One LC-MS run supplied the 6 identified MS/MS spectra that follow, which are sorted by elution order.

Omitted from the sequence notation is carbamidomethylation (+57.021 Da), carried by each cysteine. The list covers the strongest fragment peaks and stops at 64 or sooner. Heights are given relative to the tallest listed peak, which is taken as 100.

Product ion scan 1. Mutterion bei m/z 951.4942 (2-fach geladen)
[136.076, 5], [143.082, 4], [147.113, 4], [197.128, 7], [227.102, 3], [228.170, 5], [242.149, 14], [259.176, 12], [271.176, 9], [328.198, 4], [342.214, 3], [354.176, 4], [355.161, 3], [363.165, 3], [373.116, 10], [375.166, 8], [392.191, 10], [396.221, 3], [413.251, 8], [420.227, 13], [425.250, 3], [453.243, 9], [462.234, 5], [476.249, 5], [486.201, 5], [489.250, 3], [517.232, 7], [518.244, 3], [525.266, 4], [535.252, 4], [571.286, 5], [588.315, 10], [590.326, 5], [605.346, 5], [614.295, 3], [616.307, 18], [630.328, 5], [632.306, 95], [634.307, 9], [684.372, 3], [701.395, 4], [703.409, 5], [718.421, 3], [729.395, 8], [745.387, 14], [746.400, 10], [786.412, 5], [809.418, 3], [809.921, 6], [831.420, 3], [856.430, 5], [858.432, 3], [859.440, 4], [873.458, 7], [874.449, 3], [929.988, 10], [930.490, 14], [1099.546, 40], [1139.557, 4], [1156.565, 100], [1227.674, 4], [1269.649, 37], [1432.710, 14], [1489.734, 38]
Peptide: AAVK[+43.0058]GYLGPEQLPDCLK 95%; or [+43.0058]-AAVKGYLGPEQLPDCLK 5%
The site of the modification is ambiguous.
Calculated mass: 1900.9717 Da | Bonds covered: 13 of 16 | Protein: Malate dehydrogenase, mitochondrial (MDH2, P40926) | Residues whose order the peaks leave open: P9-E10, C15-L16
Matched peaks (best match):
[136.076, 5] [immonium Y], [143.082, 4] [b2], [147.113, 4] [y1], [197.128, 7] [?], [227.102, 3] [PE internal], [228.170, 5] [?], [242.149, 14] [b3], [259.176, 12] [?], [271.176, 9] [VK[+43.0058] internal], [328.198, 4] [VK[+43.0058]G internal], [342.214, 3] [AVK[+43.0058] internal], [354.176, 4] [?], [355.161, 3] [PEQ internal], [363.165, 3] [?], [373.116, 10] [PDC internal], [375.166, 8] [?], [392.191, 10] [K[+43.0058]GY internal], [396.221, 3] [b4-NH3], [413.251, 8] [b4], [420.227, 13] [y3], [425.250, 3] [?], [453.243, 9] [b5-NH3], [462.234, 5] [?], [476.249, 5] [?], [486.201, 5] [LPDC internal], [489.250, 3] [?], [517.232, 7] [?], [518.244, 3] [?], [525.266, 4] [?], [535.252, 4] [y4], [571.286, 5] [?], [588.315, 10] [?], [590.326, 5] [?], [605.346, 5] [?], [614.295, 3] [y5-H2O], [616.307, 18] [b6-NH3], [630.328, 5] [?], [632.306, 95] [y5], [634.307, 9] [?], [684.372, 3] [b13++], [701.395, 4] [?], [703.409, 5] [?], [718.421, 3] [?], [729.395, 8] [b7-NH3], [745.387, 14] [y6], [746.400, 10] [?], [786.412, 5] [b8-NH3], [809.418, 3] [?], [809.921, 6] [?], [831.420, 3] [?], [856.430, 5] [y7-NH3], [858.432, 3] [?], [859.440, 4] [?], [873.458, 7] [y7], [874.449, 3] [?], [929.988, 10] [?], [930.490, 14] [?], [1099.546, 40] [y9], [1139.557, 4] [?], [1156.565, 100] [y10], [1227.674, 4] [?], [1269.649, 37] [y11], [1432.710, 14] [y12], [1489.734, 38] [y13]

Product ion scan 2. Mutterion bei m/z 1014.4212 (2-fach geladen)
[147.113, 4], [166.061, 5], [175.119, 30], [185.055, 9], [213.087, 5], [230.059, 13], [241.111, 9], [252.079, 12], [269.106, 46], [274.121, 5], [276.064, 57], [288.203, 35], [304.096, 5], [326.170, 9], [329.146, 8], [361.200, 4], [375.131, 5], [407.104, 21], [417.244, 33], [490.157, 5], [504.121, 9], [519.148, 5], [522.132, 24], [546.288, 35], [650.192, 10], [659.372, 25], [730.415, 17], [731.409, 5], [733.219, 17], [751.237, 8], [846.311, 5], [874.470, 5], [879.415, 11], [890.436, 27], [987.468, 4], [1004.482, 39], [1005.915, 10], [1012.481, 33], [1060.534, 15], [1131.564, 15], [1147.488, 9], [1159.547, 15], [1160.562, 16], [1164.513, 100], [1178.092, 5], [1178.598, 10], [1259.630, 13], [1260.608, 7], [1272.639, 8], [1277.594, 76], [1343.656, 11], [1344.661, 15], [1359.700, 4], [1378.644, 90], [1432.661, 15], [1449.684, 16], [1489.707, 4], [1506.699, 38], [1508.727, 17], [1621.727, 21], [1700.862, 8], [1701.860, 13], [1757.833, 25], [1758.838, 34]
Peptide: CDMDGATLCNCALEELR 99%
Calculated mass: 2026.8217 Da | Bonds covered: 15 of 16 | Protein: ETS-related transcription factor Elf-3 (ELF3, P78545) | Residues whose order the peaks leave open: C1-D2
Matched peaks:
[147.113, 4] [?], [166.061, 5] [?], [175.119, 30] [y1], [185.055, 9] [?], [213.087, 5] [?], [230.059, 13] [?], [241.111, 9] [?], [252.079, 12] [?], [269.106, 46] [?], [274.121, 5] [LC internal], [276.064, 57] [b2], [288.203, 35] [y2], [304.096, 5] [MDG internal], [326.170, 9] [?], [329.146, 8] [?], [361.200, 4] [?], [375.131, 5] [MDGA internal], [407.104, 21] [b3], [417.244, 33] [y3], [490.157, 5] [?], [504.121, 9] [b4-H2O], [519.148, 5] [?], [522.132, 24] [b4], [546.288, 35] [y4], [650.192, 10] [b6], [659.372, 25] [y5], [730.415, 17] [y6], [731.409, 5] [?], [733.219, 17] [?], [751.237, 8] [b7], [846.311, 5] [b8-H2O], [874.470, 5] [?], [879.415, 11] [?], [890.436, 27] [y7], [987.468, 4] [?], [1004.482, 39] [y8], [1005.915, 10] [?], [1012.481, 33] [?], [1060.534, 15] [?], [1131.564, 15] [?], [1147.488, 9] [y9-NH3], [1159.547, 15] [?], [1160.562, 16] [?], [1164.513, 100] [y9], [1178.092, 5] [?], [1178.598, 10] [?], [1259.630, 13] [?], [1260.608, 7] [?], [1272.639, 8] [?], [1277.594, 76] [y10], [1343.656, 11] [?], [1344.661, 15] [?], [1359.700, 4] [?], [1378.644, 90] [y11], [1432.661, 15] [y12-NH3], [1449.684, 16] [y12], [1489.707, 4] [?], [1506.699, 38] [y13], [1508.727, 17] [?], [1621.727, 21] [y14], [1700.862, 8] [?], [1701.860, 13] [?], [1757.833, 25] [?], [1758.838, 34] [?]

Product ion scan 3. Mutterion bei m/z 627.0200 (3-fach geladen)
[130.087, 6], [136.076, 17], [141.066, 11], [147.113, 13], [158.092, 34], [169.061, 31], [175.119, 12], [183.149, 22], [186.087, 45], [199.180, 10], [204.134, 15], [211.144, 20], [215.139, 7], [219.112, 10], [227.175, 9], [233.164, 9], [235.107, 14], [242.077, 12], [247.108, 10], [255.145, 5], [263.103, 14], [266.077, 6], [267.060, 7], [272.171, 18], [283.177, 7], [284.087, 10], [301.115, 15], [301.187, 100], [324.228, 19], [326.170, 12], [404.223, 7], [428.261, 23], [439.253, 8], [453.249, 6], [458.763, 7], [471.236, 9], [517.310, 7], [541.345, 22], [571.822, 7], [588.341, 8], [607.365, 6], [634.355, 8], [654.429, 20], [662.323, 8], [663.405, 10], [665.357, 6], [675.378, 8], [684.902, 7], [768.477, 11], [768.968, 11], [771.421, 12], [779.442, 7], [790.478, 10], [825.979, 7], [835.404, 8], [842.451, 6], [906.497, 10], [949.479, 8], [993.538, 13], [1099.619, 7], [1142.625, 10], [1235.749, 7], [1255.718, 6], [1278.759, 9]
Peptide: NADPILISLK[+43.0058]HGYIPGK 85%; or [+43.0058]-NADPILISLKHGYIPGK 10%
The site of the modification is ambiguous.
Calculated mass: 1878.0363 Da | Bonds covered: 10 of 16 | Protein: Coronin-1C (CORO1C, Q9ULV4) | Residues whose order the peaks leave open: N1-A2, P4-I5, S8-K10, G12-I14
Matched peaks (best match):
[130.087, 6] [y1-NH3], [136.076, 17] [immonium Y], [141.066, 11] [?], [147.113, 13] [y1], [158.092, 34] [a2], [169.061, 31] [b2-NH3], [175.119, 12] [?], [183.149, 22] [PI-CO internal], [186.087, 45] [b2], [199.180, 10] [IL-CO internal], [204.134, 15] [y2], [211.144, 20] [PI internal], [215.139, 7] [?], [219.112, 10] [?], [227.175, 9] [IL internal], [233.164, 9] [?], [235.107, 14] [?], [242.077, 12] [?], [247.108, 10] [?], [255.145, 5] [?], [263.103, 14] [?], [266.077, 6] [?], [267.060, 7] [?], [272.171, 18] [?], [283.177, 7] [y3-H2O], [284.087, 10] [b3-NH3], [301.115, 15] [b3], [301.187, 100] [y3], [324.228, 19] [PIL internal], [326.170, 12] [DPI internal], [404.223, 7] [?], [428.261, 23] [?], [439.253, 8] [DPIL internal], [453.249, 6] [?], [458.763, 7] [?], [471.236, 9] [HGYI internal], [517.310, 7] [?], [541.345, 22] [?], [571.822, 7] [y10++], [588.341, 8] [?], [607.365, 6] [?], [634.355, 8] [y6], [654.429, 20] [?], [662.323, 8] [?], [663.405, 10] [?], [665.357, 6] [?], [675.378, 8] [?], [684.902, 7] [y12++], [768.477, 11] [?], [768.968, 11] [?], [771.421, 12] [y7], [779.442, 7] [?], [790.478, 10] [?], [825.979, 7] [?], [835.404, 8] [?], [842.451, 6] [?], [906.497, 10] [?], [949.479, 8] [?], [993.538, 13] [?], [1099.619, 7] [?], [1142.625, 10] [y10], [1235.749, 7] [?], [1255.718, 6] [y11], [1278.759, 9] [?]

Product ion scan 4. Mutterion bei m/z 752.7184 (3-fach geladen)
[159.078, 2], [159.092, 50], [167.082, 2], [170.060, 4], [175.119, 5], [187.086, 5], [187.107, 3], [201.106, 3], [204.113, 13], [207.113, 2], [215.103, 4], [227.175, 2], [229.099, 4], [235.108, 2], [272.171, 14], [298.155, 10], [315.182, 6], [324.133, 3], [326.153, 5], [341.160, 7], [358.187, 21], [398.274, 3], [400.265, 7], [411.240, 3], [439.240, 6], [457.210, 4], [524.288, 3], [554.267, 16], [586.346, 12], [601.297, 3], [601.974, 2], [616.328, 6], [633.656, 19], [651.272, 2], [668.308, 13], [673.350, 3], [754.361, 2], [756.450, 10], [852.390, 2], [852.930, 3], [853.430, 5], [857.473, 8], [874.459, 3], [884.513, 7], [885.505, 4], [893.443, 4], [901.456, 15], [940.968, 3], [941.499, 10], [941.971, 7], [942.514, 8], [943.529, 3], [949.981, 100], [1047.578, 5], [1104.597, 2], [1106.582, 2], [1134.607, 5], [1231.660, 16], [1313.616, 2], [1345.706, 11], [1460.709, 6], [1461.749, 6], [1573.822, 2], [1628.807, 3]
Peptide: [+43.0058]-WKPPMIDNPSYQGIWKPR 95%
Calculated mass: 2255.1310 Da | Bonds covered: 15 of 17 | Protein: Calnexin (CANX, P27824) | Residues whose order the peaks leave open: W1-K2, G13-I14
Matched peaks:
[159.078, 2] [?], [159.092, 50] [immonium W], [167.082, 2] [?], [170.060, 4] [?], [175.119, 5] [y1], [187.086, 5] [?], [187.107, 3] [?], [201.106, 3] [PM-CO internal], [204.113, 13] [?], [207.113, 2] [?], [215.103, 4] [?], [227.175, 2] [?], [229.099, 4] [PM internal], [235.108, 2] [?], [272.171, 14] [y2], [298.155, 10] [?], [315.182, 6] [WK internal], [324.133, 3] [?], [326.153, 5] [PPM internal], [341.160, 7] [b2-NH3], [358.187, 21] [b2], [398.274, 3] [?], [400.265, 7] [y3], [411.240, 3] [?], [439.240, 6] [PPMI internal], [457.210, 4] [PMID internal], [524.288, 3] [y8++], [554.267, 16] [PPMID internal], [586.346, 12] [y4], [601.297, 3] [?], [601.974, 2] [?], [616.328, 6] [y10++], [633.656, 19] [y16+++], [651.272, 2] [?], [668.308, 13] [PPMIDN internal], [673.350, 3] [y11++], [754.361, 2] [?], [756.450, 10] [y6], [852.390, 2] [?], [852.930, 3] [y14++], [853.430, 5] [y14++ isotope], [857.473, 8] [?], [874.459, 3] [?], [884.513, 7] [y7], [885.505, 4] [?], [893.443, 4] [b7-H2O], [901.456, 15] [y15++], [940.968, 3] [y16-H2O++], [941.499, 10] [?], [941.971, 7] [?], [942.514, 8] [?], [943.529, 3] [?], [949.981, 100] [y16++], [1047.578, 5] [y8], [1104.597, 2] [?], [1106.582, 2] [?], [1134.607, 5] [y9], [1231.660, 16] [y10], [1313.616, 2] [?], [1345.706, 11] [y11], [1460.709, 6] [y12], [1461.749, 6] [?], [1573.822, 2] [y13], [1628.807, 3] [?]

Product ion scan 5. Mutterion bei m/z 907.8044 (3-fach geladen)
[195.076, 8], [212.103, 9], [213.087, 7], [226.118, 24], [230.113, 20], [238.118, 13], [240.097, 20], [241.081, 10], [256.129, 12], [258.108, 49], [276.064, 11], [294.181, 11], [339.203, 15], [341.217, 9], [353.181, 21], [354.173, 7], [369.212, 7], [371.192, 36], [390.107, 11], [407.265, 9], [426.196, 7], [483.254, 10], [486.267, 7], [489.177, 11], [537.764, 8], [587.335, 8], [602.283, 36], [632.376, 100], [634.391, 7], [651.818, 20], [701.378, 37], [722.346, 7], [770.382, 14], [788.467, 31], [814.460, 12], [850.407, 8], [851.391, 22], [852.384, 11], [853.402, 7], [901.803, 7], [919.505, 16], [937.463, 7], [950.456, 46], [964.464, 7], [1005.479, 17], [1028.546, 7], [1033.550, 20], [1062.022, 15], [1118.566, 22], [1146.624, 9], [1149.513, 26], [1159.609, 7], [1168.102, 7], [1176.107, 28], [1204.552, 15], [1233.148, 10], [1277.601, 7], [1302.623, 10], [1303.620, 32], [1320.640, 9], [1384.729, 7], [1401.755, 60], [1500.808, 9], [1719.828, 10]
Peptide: QELPSALESHEVPGTLNMGVPQIFK 90%
Calculated mass: 2720.3844 Da | Bonds covered: 10 of 24 | Protein: Zinc finger protein 24 (ZNF24, P17028) | Residues whose order the peaks leave open: Q1-E2, P4-V12, P13-T15, G19-V20, P21-Q22, F24-K25
Matched peaks:
[195.076, 8] [?], [212.103, 9] [?], [213.087, 7] [?], [226.118, 24] [PQ internal], [230.113, 20] [a2], [238.118, 13] [PSA-H2O internal], [240.097, 20] [b2-H2O], [241.081, 10] [b2-NH3], [256.129, 12] [PSA internal], [258.108, 49] [b2], [276.064, 11] [?], [294.181, 11] [y2], [339.203, 15] [PQI internal], [341.217, 9] [?], [353.181, 21] [b3-H2O], [354.173, 7] [?], [369.212, 7] [LPSA internal], [371.192, 36] [b3], [390.107, 11] [?], [407.265, 9] [y3], [426.196, 7] [?], [483.254, 10] [PGTLN internal], [486.267, 7] [PQIF internal], [489.177, 11] [?], [537.764, 8] [b10-H2O++], [587.335, 8] [?], [602.283, 36] [b11-H2O++], [632.376, 100] [y5], [634.391, 7] [?], [651.818, 20] [b12-H2O++], [701.378, 37] [y13++], [722.346, 7] [?], [770.382, 14] [?], [788.467, 31] [y7], [814.460, 12] [?], [850.407, 8] [?], [851.391, 22] [?], [852.384, 11] [?], [853.402, 7] [?], [901.803, 7] [precursor-H2O+++], [919.505, 16] [y8], [937.463, 7] [b9-H2O], [950.456, 46] [?], [964.464, 7] [?], [1005.479, 17] [?], [1028.546, 7] [?], [1033.550, 20] [y9], [1062.022, 15] [?], [1118.566, 22] [y21-H2O++], [1146.624, 9] [y10], [1149.513, 26] [?], [1159.609, 7] [?], [1168.102, 7] [?], [1176.107, 28] [y22++], [1204.552, 15] [b11-NH3], [1233.148, 10] [?], [1277.601, 7] [?], [1302.623, 10] [b12-H2O], [1303.620, 32] [b12-NH3], [1320.640, 9] [b12], [1384.729, 7] [y13-NH3], [1401.755, 60] [y13], [1500.808, 9] [?], [1719.828, 10] [?]

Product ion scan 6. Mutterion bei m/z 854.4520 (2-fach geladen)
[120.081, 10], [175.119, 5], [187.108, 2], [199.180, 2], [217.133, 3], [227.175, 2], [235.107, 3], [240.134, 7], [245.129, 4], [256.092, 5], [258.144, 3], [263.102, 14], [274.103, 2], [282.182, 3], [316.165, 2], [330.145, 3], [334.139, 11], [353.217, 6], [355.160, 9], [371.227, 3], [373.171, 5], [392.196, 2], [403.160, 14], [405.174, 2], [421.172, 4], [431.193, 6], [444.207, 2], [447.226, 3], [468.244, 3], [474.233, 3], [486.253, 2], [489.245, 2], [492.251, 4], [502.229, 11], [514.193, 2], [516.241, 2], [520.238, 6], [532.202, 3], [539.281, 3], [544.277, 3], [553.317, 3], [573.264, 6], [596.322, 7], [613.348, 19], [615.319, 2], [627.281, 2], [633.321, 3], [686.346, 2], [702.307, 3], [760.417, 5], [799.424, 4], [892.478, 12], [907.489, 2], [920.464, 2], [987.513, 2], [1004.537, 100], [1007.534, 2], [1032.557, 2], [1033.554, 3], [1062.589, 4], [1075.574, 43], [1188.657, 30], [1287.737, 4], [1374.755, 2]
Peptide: FDASVIAPFFPPLMR 99%
Calculated mass: 1706.8854 Da | Bonds covered: 10 of 14 | Protein: HMG domain-containing protein 3 (HMGXB3, Q12766) | Residues whose order the peaks leave open: F1-D2, P11-M14
Matched peaks:
[120.081, 10] [immonium F], [175.119, 5] [y1], [187.108, 2] [SV internal], [199.180, 2] [?], [217.133, 3] [PF-CO internal], [227.175, 2] [?], [235.107, 3] [a2], [240.134, 7] [ASV-H2O internal], [245.129, 4] [PF internal], [256.092, 5] [DAS-H2O internal], [258.144, 3] [ASV internal], [263.102, 14] [b2], [274.103, 2] [DAS internal], [282.182, 3] [IAP internal], [316.165, 2] [APF internal], [330.145, 3] [?], [334.139, 11] [b3], [353.217, 6] [?], [355.160, 9] [?], [371.227, 3] [ASVI internal], [373.171, 5] [DASV internal], [392.196, 2] [PFF internal], [403.160, 14] [b4-H2O], [405.174, 2] [?], [421.172, 4] [b4], [431.193, 6] [?], [444.207, 2] [?], [447.226, 3] [?], [468.244, 3] [?], [474.233, 3] [?], [486.253, 2] [?], [489.245, 2] [?], [492.251, 4] [?], [502.229, 11] [b5-H2O], [514.193, 2] [?], [516.241, 2] [?], [520.238, 6] [b5], [532.202, 3] [?], [539.281, 3] [?], [544.277, 3] [?], [553.317, 3] [?], [573.264, 6] [?], [596.322, 7] [y5-NH3], [613.348, 19] [y5], [615.319, 2] [b6-H2O], [627.281, 2] [?], [633.321, 3] [b6], [686.346, 2] [b7-H2O], [702.307, 3] [?], [760.417, 5] [y6], [799.424, 4] [?], [892.478, 12] [?], [907.489, 2] [y7], [920.464, 2] [?], [987.513, 2] [y8-NH3], [1004.537, 100] [y8], [1007.534, 2] [?], [1032.557, 2] [?], [1033.554, 3] [?], [1062.589, 4] [?], [1075.574, 43] [y9], [1188.657, 30] [y10], [1287.737, 4] [y11], [1374.755, 2] [y12]

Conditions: Sample organism: Homo sapiens. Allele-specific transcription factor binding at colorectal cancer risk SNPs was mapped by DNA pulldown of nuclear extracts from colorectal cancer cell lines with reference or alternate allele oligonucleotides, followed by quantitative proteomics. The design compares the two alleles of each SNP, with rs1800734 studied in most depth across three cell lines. Proteins were subjected to digestion with trypsin. Tandem mass spectra were obtained by HCD.